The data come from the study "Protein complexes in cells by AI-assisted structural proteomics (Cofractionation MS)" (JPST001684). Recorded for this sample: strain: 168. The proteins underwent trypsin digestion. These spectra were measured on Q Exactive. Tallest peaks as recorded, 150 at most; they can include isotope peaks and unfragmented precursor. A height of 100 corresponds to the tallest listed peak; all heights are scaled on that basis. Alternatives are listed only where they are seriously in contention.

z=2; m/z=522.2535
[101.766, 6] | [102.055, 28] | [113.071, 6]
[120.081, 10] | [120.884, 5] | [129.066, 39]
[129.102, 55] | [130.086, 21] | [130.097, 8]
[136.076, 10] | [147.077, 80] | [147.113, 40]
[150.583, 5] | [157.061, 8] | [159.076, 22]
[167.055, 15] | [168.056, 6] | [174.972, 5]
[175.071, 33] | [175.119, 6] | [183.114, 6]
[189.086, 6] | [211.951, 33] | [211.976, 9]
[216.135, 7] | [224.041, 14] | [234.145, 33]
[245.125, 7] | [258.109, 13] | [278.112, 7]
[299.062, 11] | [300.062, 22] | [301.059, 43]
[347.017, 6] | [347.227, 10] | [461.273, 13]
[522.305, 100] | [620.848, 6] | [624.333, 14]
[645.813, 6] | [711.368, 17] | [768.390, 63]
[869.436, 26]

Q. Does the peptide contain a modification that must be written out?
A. None to report.

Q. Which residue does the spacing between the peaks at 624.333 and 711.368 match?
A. Observed difference: 87.035. Matching residue: serine (S). Residue mass: 87.032.

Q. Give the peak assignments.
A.
y1	147.113
y2	234.145
y3	347.227
y4	461.273
y5	624.333
y6	711.368
y7	768.390
y8	869.436
b2	175.071
y1-H2O	129.102
y1-NH3	130.086
y2-H2O	216.135
b2-H2O	157.061
b3-H2O	258.109
a2	147.077
int(TG)	159.076
int(ST)	189.086
int(YN)	278.112
immonium Y	136.076

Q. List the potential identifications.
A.
1) SSTGSYNLSK: 0.99

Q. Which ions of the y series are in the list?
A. y1, y2, y3, y4, y5, y6, y7 and y8.

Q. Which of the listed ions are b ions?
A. b2.